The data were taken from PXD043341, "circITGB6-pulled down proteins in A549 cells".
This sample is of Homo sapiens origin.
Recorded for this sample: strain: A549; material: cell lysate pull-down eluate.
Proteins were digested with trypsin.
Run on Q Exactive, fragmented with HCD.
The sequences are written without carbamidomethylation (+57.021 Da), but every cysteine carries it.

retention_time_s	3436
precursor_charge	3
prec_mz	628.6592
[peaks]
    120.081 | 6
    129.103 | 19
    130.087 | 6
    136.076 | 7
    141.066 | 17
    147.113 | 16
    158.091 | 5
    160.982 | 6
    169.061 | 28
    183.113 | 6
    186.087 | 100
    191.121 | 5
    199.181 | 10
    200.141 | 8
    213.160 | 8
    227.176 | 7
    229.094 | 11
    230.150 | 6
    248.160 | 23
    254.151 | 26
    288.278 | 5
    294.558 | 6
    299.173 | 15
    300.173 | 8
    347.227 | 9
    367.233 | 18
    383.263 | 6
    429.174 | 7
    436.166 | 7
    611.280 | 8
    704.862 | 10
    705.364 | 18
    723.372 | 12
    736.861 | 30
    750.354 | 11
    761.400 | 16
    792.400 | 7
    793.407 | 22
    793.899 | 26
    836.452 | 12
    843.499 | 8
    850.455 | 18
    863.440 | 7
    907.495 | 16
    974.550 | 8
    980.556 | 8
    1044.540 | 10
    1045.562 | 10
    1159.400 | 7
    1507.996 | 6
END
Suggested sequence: ANLLNNEAHAITM[+15.9949]QVTK (0.99)
Modifications: oxidation on M13; Formula: C79H134N24O27S; Mass error: -0.7 ppm; Cleavages seen: 10 of 16; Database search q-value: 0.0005; From protein: ATP-dependent DNA helicase Q1 (RECQL, P46063); Protein's organism: Homo sapiens
Fragment assignments:
- y1, 147.113
- y2, 248.160
- y3, 347.227
- y6, 723.372
- y7, 836.452
- y8, 907.495
- y9, 1044.540
- y13^2+, 736.861
- y14^2+, 793.407
- b2, 186.087
- b3, 299.173
- y1-H2O, 129.103
- y1-NH3, 130.087
- y2-H2O, 230.150
- y6-H2O, 705.364
- y8-CH4SO, 843.499
- y9-CH4SO, 980.556
- y13-CH4SO^2+, 704.862
- y14-CH4SO^2+, 761.400
- b2-NH3, 169.061
- a2, 158.091
- internal LL-CO, 199.181
- internal LL, 227.176
- internal NN, 229.094
- internal NNEA, 429.174